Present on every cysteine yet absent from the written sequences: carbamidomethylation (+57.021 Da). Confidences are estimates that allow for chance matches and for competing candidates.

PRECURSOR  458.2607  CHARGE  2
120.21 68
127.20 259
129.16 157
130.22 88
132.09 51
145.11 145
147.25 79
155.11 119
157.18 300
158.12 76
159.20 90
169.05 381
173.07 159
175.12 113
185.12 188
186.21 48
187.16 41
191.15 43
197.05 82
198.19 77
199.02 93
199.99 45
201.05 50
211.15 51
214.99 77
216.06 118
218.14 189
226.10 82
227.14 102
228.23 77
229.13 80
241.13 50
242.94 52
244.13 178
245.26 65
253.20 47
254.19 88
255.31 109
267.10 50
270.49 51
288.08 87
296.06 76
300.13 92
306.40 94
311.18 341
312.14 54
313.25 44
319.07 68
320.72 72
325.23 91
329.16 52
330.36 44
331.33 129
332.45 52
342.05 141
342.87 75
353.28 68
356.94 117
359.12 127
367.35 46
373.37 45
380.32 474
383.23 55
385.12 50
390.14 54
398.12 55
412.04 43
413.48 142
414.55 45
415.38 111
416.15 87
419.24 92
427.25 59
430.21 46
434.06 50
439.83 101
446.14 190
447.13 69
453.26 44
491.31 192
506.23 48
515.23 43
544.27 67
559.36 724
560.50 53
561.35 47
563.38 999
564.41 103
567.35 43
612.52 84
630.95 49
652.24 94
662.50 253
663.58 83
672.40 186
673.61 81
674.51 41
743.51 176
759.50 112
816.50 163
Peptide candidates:
* GDAILDLAK | 0.99
Chemical formula: C40H70N10O14; Mass error: -0.5 ppm; Share of listed intensity explained: 25%; Bond coverage: 7 of 8; From protein: Pyruvate dehydrogenase [ubiquinone] (poxB, A0AAX3WMM7); Residues: 564-572; Order not shown by the fragments: G1-D2
Peaks accounted for: [(559.36, "y5"), (446.14, "y4"), (218.14, "y2"), (672.40, "y6"), (244.13, "b3"), (743.51, "y7"), (173.07, "b2"), (129.16, "y1-18"), (145.11, "a2"), (331.33, "y3"), (155.11, "b2-18"), (216.06, "a3"), (226.10, "b3-18"), (147.25, "y1"), (447.13, "y4 isotope"), (560.50, "y5 isotope"), (329.16, "a4"), (567.35, "b6-18")]

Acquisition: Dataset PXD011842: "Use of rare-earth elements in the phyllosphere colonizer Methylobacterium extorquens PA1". The sample under study is from Methylorubrum extorquens PA1. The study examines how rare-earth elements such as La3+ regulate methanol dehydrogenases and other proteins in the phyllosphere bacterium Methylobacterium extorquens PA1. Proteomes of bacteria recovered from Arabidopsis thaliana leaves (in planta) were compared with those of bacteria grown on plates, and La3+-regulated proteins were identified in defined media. Experimental condition: strain: PA1; material: bacterial cells; setting: in planta (Arabidopsis thaliana phyllosphere). Proteins were cut into peptides with trypsin. Run on Orbitrap Fusion, fragmented with HCD. Fragment m/z values are accurate only to about 0.5.